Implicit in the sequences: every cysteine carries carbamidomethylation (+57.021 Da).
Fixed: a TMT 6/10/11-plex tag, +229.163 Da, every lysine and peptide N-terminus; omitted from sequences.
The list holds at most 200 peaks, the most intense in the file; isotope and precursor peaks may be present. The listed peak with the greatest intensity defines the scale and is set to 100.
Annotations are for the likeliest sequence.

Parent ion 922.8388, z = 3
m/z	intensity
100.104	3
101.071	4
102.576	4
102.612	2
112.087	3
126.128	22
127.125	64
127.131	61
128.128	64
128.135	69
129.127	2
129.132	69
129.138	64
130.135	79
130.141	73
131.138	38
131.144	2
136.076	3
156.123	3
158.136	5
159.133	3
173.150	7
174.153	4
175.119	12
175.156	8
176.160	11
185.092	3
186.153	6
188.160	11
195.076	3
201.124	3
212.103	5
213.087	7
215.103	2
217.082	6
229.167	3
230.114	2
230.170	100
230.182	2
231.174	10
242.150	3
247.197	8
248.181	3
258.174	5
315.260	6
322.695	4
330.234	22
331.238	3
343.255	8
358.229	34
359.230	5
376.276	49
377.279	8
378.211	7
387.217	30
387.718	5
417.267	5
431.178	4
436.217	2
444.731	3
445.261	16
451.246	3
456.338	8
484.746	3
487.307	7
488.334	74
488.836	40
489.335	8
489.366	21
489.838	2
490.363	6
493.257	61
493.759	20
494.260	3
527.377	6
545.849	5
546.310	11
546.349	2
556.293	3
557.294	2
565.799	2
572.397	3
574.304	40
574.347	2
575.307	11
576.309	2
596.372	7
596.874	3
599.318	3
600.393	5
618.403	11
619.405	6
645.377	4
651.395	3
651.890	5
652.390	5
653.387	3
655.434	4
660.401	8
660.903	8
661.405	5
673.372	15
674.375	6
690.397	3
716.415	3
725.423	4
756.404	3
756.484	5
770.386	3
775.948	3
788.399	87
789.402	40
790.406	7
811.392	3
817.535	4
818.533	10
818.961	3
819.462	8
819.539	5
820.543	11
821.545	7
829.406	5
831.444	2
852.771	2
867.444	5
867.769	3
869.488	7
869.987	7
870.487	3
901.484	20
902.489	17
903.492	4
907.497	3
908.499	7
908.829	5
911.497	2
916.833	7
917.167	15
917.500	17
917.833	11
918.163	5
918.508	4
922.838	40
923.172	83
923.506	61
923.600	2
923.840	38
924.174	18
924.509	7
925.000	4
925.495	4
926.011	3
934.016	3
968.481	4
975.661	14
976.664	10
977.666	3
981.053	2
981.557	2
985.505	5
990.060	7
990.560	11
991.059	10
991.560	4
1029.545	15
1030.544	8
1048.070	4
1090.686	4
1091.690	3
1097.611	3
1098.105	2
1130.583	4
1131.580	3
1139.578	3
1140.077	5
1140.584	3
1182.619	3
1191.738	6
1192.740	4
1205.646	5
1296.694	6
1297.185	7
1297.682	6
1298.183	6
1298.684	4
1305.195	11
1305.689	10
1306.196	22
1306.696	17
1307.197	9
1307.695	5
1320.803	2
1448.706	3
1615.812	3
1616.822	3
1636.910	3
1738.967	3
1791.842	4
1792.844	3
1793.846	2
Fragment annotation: 376.276 = y1 +K, 618.403 = y3 +EI, 975.661 = y4 +K, 488.334 = y4²⁺, 1090.686 = y5 +D, 545.849 = y5²⁺, 1191.738 = y6 +T, 596.372 = y6²⁺, 660.401 = y7²⁺ +Q, 1636.910 = y10 +STE, 818.961 = y10²⁺, 869.488 = y11²⁺ +T, 990.060 = y13²⁺ +IQ, 358.229 = b1 +Q, 445.261 = b2 +S, 574.304 = b3 +E, 673.372 = b4 +V, 788.399 = b5 +D, 901.484 = b6 +I, 1029.545 = b7 +Q, 1130.583 = b8 +T, 1791.842 = b14, 1139.578 = b16²⁺ +KE, 600.393 = y3-H2O, 651.395 = y7-H2O²⁺, 651.890 = y7-NH3²⁺, 716.415 = y8-NH3²⁺, 981.053 = y13-H2O²⁺, 556.293 = b3-H2O, 770.386 = b5-H2O, 330.234 = a1, 417.267 = a2, 546.310 = a3, 645.377 = a4, 916.833 = parent-H2O³⁺, 917.167 = parent-NH3³⁺, 922.838 = parent³⁺, 212.103 = int(QT-H2O), 215.103 = int(VD), 217.082 = int(SE), 230.114 = int(QT), 242.150 = int(IQ), 431.178 = int(SEVD), 487.307 = int(KE), 101.071 = imm. Q, 230.170 = cleaved tag, 126.128 = reporter ion, 127.125 = reporter ion, 127.131 = reporter ion, 128.128 = reporter ion, 128.135 = reporter ion, 129.127 = reporter ion, 129.132 = reporter ion, 129.138 = reporter ion, 130.135 = reporter ion, 130.141 = reporter ion, 131.138 = reporter ion, 131.144 = reporter ion, 231.174 = cleaved tag+i, 331.238 = a1+i, 359.230 = b1+i, 377.279 = y1+i, 488.836 = y4²⁺+i, 489.335 = y4²⁺+2i, 489.838 = y4²⁺+3i, 546.349 = y5²⁺+i, 557.294 = b3-H2O+i, 575.307 = b3+i, 576.309 = b3+2i, 596.874 = y6²⁺+i, 619.405 = y3+i, 652.390 = y7-NH3²⁺+i, 660.903 = y7²⁺+i, 661.405 = y7²⁺+2i, 674.375 = b4+i, 789.402 = b5+i, 790.406 = b5+2i, 869.987 = y11²⁺+i, 870.487 = y11²⁺+2i, 902.489 = b6+i, 903.492 = b6+2i, 917.500 = parent-NH3³⁺+i, 917.833 = parent-NH3³⁺+2i, 918.163 = parent-NH3³⁺+3i, 923.172 = parent³⁺+i, 923.506 = parent³⁺+2i, 923.840 = parent³⁺+3i, 976.664 = y4+i, 977.666 = y4+2i, 981.557 = y13-H2O²⁺+i, 990.560 = y13²⁺+i, 991.059 = y13²⁺+2i, 991.560 = y13²⁺+3i, 1030.544 = b7+i, 1091.690 = y5+i, 1131.580 = b8+i, 1140.077 = b16²⁺+i, 1140.584 = b16²⁺+2i, 1192.740 = y6+i, 1792.844 = b14+i, 1793.846 = b14+2i
First choice: QSEVDIQTSTEQTDKEIK (99%)
Modifications: only the fixed ones; Elemental formula: C109[13C]12H203N26[15N]3O43; Matched intensity: 74%; Bond coverage: 15 of 17; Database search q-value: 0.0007; Protein match: Xin actin-binding repeat-containing protein 2 (Xirp2, Q4U4S6); Location: 2475-2492; Precursor neutral mass: 2765.495 Da; Order not fixed by the main ion series: S9-E11

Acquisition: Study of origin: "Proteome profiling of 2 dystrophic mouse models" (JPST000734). The sample is from Mus musculus. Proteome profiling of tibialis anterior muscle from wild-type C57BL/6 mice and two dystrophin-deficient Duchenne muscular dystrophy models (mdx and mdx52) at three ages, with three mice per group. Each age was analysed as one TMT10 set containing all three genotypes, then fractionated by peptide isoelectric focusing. Conditions of this sample: strain: C57BL/6 background; material: tibialis anterior muscle; health: mixed: healthy and Duchenne muscular dystrophy models; time: 16 weeks of age; multiplexed genotypes: wild type, mdx, mdx52 (3 mice each); fraction: IEF fraction 30. Protease used: trypsin. Instrument: Q Exactive (fragmentation by HCD).